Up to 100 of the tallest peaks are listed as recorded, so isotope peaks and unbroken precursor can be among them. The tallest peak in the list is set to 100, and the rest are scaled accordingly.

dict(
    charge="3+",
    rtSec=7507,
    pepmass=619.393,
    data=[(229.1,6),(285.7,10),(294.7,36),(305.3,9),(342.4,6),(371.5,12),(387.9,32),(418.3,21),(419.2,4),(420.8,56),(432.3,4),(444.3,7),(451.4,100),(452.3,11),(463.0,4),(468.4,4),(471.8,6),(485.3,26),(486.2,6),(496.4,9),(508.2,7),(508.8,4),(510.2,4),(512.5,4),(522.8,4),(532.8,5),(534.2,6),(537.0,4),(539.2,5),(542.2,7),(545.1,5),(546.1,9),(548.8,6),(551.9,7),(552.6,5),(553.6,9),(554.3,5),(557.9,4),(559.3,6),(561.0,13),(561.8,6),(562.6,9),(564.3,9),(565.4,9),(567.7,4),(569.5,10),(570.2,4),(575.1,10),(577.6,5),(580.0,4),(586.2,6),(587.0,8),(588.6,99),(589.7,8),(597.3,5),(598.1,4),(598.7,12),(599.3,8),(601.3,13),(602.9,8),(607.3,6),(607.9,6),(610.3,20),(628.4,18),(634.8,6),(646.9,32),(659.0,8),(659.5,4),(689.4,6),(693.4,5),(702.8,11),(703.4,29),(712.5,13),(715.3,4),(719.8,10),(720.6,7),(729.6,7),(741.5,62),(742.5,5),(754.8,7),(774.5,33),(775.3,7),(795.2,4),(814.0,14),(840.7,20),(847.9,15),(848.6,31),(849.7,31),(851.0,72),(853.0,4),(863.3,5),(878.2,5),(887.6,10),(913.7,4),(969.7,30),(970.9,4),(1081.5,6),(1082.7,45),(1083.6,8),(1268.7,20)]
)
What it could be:
* [TMTpro]-IPLLVELWHK[TMTpro], almost certain
Mods: a TMTpro tag on the N-terminus and a TMTpro tag on K10
Chemical formula: C78[13C]14H148N16[15N]4O19
Explained intensity: 53%
Bonds covered: 8 of 9
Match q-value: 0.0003
Precursor neutral mass: 1855.157 Da
Annotation: 294.7 [y2^2], 371.5 [b4^2], 387.9 [y3^2], 418.3 [b1], 419.2 [b1 isotope], 420.8 [b5^2], 451.4 [y1], 452.3 [y1 isotope], 485.3 [b6^2], 508.8 [y5^2], 588.6 [y2], 589.7 [y2 isotope], 610.3 [b3-H2O], 628.4 [b3], 703.4 [b9^2], 719.8 [y9^2], 741.5 [b4], 742.5 [b4 isotope], 774.5 [y3], 775.3 [y3 isotope], 840.7 [b5], 887.6 [y4], 969.7 [b6], 1082.7 [b7], 1083.6 [b7 isotope], 1268.7 [b8]

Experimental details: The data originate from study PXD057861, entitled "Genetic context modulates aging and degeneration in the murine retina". Organism of origin: Mus musculus. Digestion enzyme: trypsin. The fragmentation method was CID, and the measurements were made on Orbitrap Eclipse. The fragment scans are low resolution (about ±0.5 m/z).